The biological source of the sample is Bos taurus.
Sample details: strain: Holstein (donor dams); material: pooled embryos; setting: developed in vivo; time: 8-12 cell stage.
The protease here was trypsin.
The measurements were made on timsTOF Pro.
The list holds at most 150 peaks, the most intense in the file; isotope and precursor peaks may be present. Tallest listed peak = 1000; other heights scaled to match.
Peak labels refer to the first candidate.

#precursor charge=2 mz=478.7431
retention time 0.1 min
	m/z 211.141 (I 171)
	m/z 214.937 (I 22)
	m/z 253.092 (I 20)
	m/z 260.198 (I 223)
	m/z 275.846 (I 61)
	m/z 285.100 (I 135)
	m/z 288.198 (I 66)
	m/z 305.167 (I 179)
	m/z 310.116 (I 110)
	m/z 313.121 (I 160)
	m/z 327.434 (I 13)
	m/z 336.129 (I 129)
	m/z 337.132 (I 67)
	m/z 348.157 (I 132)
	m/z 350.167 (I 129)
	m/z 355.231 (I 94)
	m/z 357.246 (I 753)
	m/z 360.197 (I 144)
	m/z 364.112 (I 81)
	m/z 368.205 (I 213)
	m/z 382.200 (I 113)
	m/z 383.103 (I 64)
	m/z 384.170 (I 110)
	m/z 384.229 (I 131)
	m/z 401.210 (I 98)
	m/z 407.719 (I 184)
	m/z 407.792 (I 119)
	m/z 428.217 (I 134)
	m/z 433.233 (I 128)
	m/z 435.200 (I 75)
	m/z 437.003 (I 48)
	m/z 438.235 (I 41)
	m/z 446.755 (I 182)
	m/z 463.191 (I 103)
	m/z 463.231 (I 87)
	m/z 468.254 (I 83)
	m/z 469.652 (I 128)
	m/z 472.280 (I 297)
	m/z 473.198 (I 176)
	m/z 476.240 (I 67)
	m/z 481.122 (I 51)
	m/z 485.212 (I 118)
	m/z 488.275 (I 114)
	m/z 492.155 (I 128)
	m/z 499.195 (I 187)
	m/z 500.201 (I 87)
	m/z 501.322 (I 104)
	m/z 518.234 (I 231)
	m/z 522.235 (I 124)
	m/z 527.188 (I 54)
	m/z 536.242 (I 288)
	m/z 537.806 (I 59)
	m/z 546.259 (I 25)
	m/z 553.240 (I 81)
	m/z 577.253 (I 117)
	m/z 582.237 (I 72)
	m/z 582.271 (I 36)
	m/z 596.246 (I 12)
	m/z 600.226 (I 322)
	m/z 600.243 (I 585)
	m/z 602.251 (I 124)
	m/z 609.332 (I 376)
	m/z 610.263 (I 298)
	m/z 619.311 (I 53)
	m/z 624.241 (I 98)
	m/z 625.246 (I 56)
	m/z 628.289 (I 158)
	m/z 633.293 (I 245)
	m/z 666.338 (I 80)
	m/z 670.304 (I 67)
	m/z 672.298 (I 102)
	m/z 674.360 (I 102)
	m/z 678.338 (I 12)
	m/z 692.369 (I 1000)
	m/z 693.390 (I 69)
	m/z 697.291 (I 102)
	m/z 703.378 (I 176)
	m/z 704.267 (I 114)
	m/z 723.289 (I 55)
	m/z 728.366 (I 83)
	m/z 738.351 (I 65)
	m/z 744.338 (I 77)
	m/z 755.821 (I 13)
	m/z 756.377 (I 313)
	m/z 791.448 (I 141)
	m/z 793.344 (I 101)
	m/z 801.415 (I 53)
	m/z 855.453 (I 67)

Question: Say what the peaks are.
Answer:
- 260.20: y2
- 305.17: y5^2
- 348.16: b3
- 357.25: y3
- 384.17: internal VM[Oxidation]H
- 428.22: y7^2
- 463.23: internal HDPL
- 472.28: y4
- 485.21: b4
- 499.20: internal VM[Oxidation]HD
- 500.20: internal VM[Oxidation]HD M+1
- 536.24: b5-CH4SO
- 582.24: b5-H2O
- 600.24: b5
- 609.33: y5
- 633.29: b6-CH4SO
- 692.37: y6-CH4SO
- 697.29: b6
- 738.35: y6-H2O
- 756.38: y6
- 855.45: y7

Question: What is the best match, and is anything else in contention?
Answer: TVM[Oxidation]HDPLK (confident)